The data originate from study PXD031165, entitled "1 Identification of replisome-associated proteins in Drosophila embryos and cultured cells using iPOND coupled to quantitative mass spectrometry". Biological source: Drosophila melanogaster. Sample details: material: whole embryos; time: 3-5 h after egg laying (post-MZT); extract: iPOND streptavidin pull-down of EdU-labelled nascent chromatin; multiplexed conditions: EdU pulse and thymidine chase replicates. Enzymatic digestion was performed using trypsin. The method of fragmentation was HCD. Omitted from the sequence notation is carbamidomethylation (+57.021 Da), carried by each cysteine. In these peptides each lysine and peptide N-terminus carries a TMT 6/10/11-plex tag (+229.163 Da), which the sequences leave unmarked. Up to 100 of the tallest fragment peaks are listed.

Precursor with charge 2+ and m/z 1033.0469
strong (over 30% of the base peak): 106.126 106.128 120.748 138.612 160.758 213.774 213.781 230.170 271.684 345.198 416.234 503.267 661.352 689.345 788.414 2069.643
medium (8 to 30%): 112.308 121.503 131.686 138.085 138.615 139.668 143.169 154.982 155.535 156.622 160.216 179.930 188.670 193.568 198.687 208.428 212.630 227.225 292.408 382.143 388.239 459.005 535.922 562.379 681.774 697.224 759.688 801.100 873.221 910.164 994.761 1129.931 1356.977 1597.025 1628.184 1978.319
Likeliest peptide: DASWVEQEETVVSK (good)
Calculated mass: 2064.0781 Da | Precursor error: +0.6 ppm | Intensity explained: 31% | Bond coverage: 6 of 13 | Source protein: Dihydropteridine reductase (Dhpr, Q9VSU6) | Residues whose order the peaks leave open: E6-V11, V12-K14
Assigned peaks:
  230.170 cleaved tag
  345.198 b1
  388.239 a2
  416.234 b2
  503.267 b3
  562.379 y3
  661.352 a4
  689.345 b4
  788.414 b5